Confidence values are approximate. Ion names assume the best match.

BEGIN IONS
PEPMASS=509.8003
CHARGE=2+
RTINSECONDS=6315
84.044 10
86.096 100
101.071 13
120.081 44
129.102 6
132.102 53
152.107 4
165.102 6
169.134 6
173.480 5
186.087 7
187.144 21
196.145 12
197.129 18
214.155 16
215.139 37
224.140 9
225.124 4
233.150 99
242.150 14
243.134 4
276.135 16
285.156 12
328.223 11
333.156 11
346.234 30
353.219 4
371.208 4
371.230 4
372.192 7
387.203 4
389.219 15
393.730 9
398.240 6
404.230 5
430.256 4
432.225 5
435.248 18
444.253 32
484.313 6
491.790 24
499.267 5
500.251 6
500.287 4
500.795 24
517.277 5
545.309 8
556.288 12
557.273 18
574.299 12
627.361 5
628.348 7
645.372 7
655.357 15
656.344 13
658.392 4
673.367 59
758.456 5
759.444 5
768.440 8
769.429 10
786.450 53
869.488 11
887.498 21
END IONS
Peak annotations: y1 = 132.102, y2 = 233.150, y3 = 346.234, b2 = 242.150, b3 = 389.219, b4 = 517.277, b5 = 574.299, b6 = 673.367, b7 = 786.450, b8 = 887.498, y2-H2O = 215.139, y3-H2O = 328.223, y5-H2O = 484.313, y7-H2O = 759.444, b2-H2O = 224.140, b2-NH3 = 225.124, b3-H2O = 371.208, b3-NH3 = 372.192, b4-H2O = 499.267, b4-NH3 = 500.251, b5-H2O = 556.288, b5-NH3 = 557.273, b6-H2O = 655.357, b6-NH3 = 656.344, b7-H2O = 768.440, b7-NH3 = 769.429, b8-H2O = 869.488, a1 = 101.071, a2 = 214.155, a6 = 645.372, a7 = 758.456, prec-H2O++ = 500.795, QG internal = 186.087, FQ internal = 276.135, QGV internal = 285.156, FQG internal = 333.156, GVLT internal = 371.230, QGVL internal = 398.240, FQGV internal = 432.225, imm Q-NH3 = 84.044, imm L/I = 86.096, imm F = 120.081
Sequence: QLFQGVLTL
How sure: firm
Other candidates: n/a
PTMs: none | Formula: C48H79N11O13 | Theoretical neutral mass: 1017.5859 Da | Intensity explained: 80% | Cleavages seen: 7 of 8 | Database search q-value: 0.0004 | Observed mass: 1017.586 Da | Residues whose order the peaks leave open: Q1-L2

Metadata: Derived from Homo sapiens. Experimental condition: run type: fraction series; strain: SK-N-MC expressing HLA-A*02:01; material: cells; health: Ewing sarcoma; treatment: interferon gamma; dose: 100 IU/mL; time: 24 h; extract: HLA class I peptides (bb7.2 immunoprecipitation); fraction: 7. The spectra come from peptides that were not subjected to protease digestion. The measurements used Orbitrap Fusion as the mass spectrometer and HCD for fragmentation.